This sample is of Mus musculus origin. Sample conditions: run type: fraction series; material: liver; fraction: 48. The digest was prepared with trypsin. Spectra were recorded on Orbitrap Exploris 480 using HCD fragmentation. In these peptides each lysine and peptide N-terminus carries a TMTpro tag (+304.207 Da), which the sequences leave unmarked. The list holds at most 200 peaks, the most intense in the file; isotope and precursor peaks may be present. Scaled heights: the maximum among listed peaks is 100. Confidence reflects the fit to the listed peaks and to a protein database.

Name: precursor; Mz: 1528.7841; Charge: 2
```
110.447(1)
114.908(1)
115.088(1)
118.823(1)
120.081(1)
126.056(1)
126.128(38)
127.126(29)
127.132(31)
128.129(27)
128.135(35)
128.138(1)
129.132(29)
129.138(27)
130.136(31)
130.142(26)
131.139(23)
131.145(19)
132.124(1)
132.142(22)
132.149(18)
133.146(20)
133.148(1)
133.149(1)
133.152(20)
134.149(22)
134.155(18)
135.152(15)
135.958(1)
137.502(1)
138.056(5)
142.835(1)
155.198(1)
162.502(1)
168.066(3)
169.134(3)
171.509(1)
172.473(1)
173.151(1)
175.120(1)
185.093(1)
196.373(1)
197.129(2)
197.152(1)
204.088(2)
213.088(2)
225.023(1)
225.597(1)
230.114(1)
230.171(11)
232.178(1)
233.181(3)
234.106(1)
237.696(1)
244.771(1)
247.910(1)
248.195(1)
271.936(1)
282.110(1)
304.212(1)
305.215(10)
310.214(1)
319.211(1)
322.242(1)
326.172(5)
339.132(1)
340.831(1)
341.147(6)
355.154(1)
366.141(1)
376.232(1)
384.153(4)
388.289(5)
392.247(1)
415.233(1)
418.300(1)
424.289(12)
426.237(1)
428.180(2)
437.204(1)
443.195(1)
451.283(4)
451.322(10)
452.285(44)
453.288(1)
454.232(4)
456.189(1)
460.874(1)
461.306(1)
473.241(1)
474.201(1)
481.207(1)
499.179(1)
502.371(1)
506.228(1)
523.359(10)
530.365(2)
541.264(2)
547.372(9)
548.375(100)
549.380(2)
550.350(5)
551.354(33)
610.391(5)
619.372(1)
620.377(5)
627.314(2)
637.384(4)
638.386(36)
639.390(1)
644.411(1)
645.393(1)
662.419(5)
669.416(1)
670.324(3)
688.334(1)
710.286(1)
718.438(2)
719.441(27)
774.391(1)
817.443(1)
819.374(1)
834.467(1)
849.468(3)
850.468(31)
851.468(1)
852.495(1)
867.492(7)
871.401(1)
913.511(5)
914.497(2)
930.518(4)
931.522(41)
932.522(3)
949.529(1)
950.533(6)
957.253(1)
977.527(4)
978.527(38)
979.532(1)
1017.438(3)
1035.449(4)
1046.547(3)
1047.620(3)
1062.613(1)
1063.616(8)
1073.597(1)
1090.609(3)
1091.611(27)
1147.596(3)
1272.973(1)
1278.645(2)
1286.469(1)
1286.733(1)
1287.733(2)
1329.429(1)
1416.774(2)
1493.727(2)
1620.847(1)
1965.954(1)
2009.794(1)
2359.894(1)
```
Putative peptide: FVSPDQLPVEFGGTMTDPDGNPK (very strong, 99%)
Chemical formula: C124[13C]14H212N28[15N]4O43S | Precursor mass error: +2.6 ppm | Protein match: SEC14-like protein 4 (Sec14l4, Q8R0F9) | Position in protein: 231-253 | Organism: Mus musculus
Peaks accounted for: F immonium = 120.081; reporter = 126.128; reporter = 127.126; reporter = 127.132; reporter = 128.129; reporter = 128.135; reporter = 128.138; reporter = 129.132; reporter = 129.138; reporter = 130.136; reporter = 130.142; reporter = 131.139; reporter = 131.145; reporter = 132.142; reporter = 132.149; reporter = 133.146; reporter = 133.148; reporter = 133.149; reporter = 133.152; reporter = 134.149; reporter = 134.155; reporter = 135.152; int(PV-28) = 169.134; int(SP) = 185.093; int(PV) = 197.129; int(PD) = 213.088; cleaved tag = 305.215; int(LPV) = 310.214; int(PVE) = 326.172; int(PDQ) = 341.147; int(PDGN) = 384.153; a1 = 424.289; int(SPDQ) = 428.180; y1 = 451.322; b1 = 452.285; b1+i = 453.288; int(PDQL) = 454.232; int(PVEF) = 473.241; int(PDGNP) = 481.207; a2 = 523.359; y2-18 = 530.365; y2 = 548.375; y2+i = 549.380; b2 = 551.354; a3 = 610.391; b3-18 = 620.377; b3 = 638.386; b3+i = 639.390; y3-18 = 644.411; y3-17 = 645.393; y3 = 662.419; y4 = 719.441; y5-17 = 817.443; y5 = 834.467; b5 = 850.468; b5+i = 851.468; y6-18 = 913.511; y6-17 = 914.497; y6 = 931.522; y6+i = 932.522; a6 = 950.533; b6 = 978.527; b6+i = 979.532; y7 = 1046.547; a7 = 1063.616; b7-18 = 1073.597; b7 = 1091.611; y8 = 1147.596; y9 = 1278.645; b9 = 1287.733; b10 = 1416.774; y12 = 1493.727; y16 = 1965.954